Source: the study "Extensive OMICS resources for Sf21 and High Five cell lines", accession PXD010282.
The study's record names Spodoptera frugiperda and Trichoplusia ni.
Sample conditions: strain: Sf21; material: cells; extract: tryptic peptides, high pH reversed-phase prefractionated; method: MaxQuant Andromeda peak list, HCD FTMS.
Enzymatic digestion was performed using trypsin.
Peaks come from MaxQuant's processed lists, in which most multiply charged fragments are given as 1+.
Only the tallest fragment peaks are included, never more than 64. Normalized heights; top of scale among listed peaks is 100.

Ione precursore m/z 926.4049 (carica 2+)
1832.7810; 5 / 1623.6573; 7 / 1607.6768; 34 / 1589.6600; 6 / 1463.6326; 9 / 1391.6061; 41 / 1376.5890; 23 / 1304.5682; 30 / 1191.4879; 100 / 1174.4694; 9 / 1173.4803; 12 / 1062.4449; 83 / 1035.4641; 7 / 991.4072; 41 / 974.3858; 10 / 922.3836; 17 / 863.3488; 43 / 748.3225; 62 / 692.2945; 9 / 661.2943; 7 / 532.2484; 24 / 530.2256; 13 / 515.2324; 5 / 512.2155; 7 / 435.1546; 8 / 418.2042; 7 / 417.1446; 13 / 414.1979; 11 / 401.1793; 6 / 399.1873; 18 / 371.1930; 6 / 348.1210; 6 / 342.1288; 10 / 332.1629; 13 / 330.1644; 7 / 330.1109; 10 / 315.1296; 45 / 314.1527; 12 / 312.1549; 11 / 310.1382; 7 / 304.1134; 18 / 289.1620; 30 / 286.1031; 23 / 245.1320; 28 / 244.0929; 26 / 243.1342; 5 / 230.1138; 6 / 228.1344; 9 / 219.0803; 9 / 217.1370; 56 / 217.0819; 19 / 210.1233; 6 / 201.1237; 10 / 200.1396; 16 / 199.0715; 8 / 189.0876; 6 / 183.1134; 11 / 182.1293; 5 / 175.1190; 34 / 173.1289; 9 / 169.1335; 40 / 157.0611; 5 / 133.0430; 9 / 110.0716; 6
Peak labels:
y1 +R	175.1190
y3 +NE	418.2042
y4 +N	532.2484
y5 +E	661.2943
y6 +S	748.3225
y7 +D	863.3488
y8 +Q	991.4072
y9 +A	1062.4449
y10 +E	1191.4879
y11 +I	1304.5682
y12 +S	1391.6061
y14 +SE	1607.6768
b2 +IM	245.1320
b3 +S	332.1629
y3-17	401.1793
y8-17	974.3858
y10-18	1173.4803
y10-17	1174.4694
y14-18	1589.6600
b3-18	314.1527
b5-18	530.2256
a2	217.1370
int. SI-28	173.1289
int. SI-18	183.1134
int. SE-28	189.0876
int. SE-18	199.0715
int. SI	201.1237
int. SE	217.0819
int. MS	219.0803
int. IE	243.1342
int. QD	244.0929
int. SES-18	286.1031
int. SES	304.1134
int. ESI-18	312.1549
int. AQD	315.1296
int. MSE-18	330.1109
int. ESI	330.1644
int. MSE	348.1210
int. MSES	435.1546
Peptide candidates: {"IMSESIEAQDSENNER": "confident, 99%"}
Monoisotopic mass: 1850.7952 Da | Error: +0.0 ppm | Share of listed intensity explained: 76% | Backbone bonds with an ion: 13 of 15 | Measured neutral mass: 1850.795 Da | Order taken from the database: I1-M2, N14-E15